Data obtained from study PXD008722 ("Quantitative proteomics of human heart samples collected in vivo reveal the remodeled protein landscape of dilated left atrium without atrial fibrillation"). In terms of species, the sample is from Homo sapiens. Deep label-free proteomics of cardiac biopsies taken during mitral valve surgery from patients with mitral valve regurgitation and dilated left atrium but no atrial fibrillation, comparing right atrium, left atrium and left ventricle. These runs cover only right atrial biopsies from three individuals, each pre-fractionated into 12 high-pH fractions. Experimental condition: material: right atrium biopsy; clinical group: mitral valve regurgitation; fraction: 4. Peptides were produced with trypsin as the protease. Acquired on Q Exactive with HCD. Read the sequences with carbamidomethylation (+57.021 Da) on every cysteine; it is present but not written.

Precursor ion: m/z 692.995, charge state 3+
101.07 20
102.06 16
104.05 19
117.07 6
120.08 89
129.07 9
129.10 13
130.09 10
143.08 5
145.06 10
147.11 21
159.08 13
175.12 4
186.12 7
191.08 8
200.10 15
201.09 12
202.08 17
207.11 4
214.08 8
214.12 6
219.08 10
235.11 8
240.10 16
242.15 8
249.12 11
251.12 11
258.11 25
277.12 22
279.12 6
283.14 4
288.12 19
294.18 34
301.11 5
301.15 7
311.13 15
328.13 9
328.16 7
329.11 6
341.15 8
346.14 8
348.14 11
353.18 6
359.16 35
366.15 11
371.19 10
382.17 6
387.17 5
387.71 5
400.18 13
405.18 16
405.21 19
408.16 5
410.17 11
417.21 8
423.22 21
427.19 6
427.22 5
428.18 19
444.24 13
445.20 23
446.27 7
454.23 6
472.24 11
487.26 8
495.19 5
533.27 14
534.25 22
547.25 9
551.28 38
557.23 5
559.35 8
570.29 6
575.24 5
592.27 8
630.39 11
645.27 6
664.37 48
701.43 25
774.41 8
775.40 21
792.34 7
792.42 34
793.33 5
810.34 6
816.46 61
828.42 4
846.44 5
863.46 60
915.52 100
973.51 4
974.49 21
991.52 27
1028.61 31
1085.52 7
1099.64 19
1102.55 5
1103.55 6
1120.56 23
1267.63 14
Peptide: GSSNVFSMFEQAQIQEFK, probability 0.99
Modifications: none
Chemical formula: C92H137N23O30S
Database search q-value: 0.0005
Stretches of unproven order: G1-S2, S3-N4, S7-M8
Peak identities:
147.11,y1
294.18,y2
423.22,y3
551.28,y4
664.37,y5
792.42,y6
863.46,y7
991.52,y8
1120.56,y9
1267.63,y10
145.06,b2
346.14,b4
445.20,b5
592.27,b6
810.34,b8
129.10,y1-H2O
130.09,y1-NH3
405.21,y3-H2O
533.27,y4-H2O
534.25,y4-NH3
774.41,y6-H2O
775.40,y6-NH3
387.71,y6-H2O++
846.44,y7-NH3
973.51,y8-H2O
974.49,y8-NH3
487.26,y8-H2O++
1102.55,y9-H2O
214.08,b3-H2O
328.13,b4-H2O
329.11,b4-NH3
427.19,b5-H2O
428.18,b5-NH3
575.24,b6-NH3
792.34,b8-H2O
117.07,a2
417.21,a5
186.12,int. NV-CO
191.08,int. SM-CO
200.10,int. QA
202.08,int. SN
207.11,int. FS-CO
214.12,int. NV
219.08,int. SM
235.11,int. FS
240.10,int. EQ-H2O
242.15,int. QI
249.12,int. FE-CO
251.12,int. MF-CO
258.11,int. EQ
277.12,int. FE
279.12,int. MF
283.14,int. SNV-H2O
301.15,int. SNV
328.16,int. QAQ
348.14,int. FSM-H2O
353.18,int. IQE-H2O
366.15,int. FSM
371.19,int. IQE
387.17,int. FEQ-H2O
405.18,int. FEQ
408.16,int. MFE
495.19,int. SMFE
101.07,Q immonium
102.06,E immonium
104.05,M immonium
120.08,F immonium
Likely also present: TGEAIVDAALSALR/2 at m/z 693.88, with b2 159.08, y1 175.12, b3 288.12, b4 359.16, y4 446.27, b5 472.24, y5 559.35, y6 630.39, y7 701.43, y8 816.46, y9 915.52, y10 1028.61, y11 1099.64